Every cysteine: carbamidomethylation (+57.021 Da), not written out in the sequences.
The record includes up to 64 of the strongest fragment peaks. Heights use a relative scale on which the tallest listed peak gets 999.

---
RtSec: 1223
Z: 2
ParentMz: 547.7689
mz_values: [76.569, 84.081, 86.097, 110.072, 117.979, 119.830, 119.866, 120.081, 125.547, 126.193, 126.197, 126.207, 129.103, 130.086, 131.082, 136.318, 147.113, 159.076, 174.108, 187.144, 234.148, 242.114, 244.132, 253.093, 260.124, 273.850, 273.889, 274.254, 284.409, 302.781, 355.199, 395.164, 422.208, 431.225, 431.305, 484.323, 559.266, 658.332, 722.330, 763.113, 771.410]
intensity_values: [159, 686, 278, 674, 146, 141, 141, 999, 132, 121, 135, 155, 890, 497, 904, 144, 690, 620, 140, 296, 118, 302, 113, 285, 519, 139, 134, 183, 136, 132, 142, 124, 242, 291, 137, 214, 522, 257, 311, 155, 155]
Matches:
- SATLYHM[+15.9949]QK (prob. 99%)
Explained intensity: 61%; Bonds covered: 6 of 8; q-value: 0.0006; Protein: SET and MYND domain containing, class 4, member 3 (Smyd4-3, A1Z8L3); Protein positions: 120-128; Observed mass: 1093.523 Da
Peak annotations:
immonium K-NH3	84.081
immonium L/I	86.097
immonium H	110.072
y1-H2O	129.103
y1-NH3	130.086
a2	131.082
y1	147.113
b2	159.076
b3-H2O	242.114
b3	260.124
b4-H2O	355.199
y3	422.208
y4	559.266
y5-CH4SO	658.332
y5	722.330
y6-CH4SO	771.410

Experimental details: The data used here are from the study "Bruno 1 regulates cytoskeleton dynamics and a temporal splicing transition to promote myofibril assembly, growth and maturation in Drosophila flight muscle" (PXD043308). The sample was obtained from Drosophila melanogaster. Conditions of this sample: material: flight muscle. The protease here was trypsin. The instrument was Q Exactive HF, and the fragmentation method was HCD.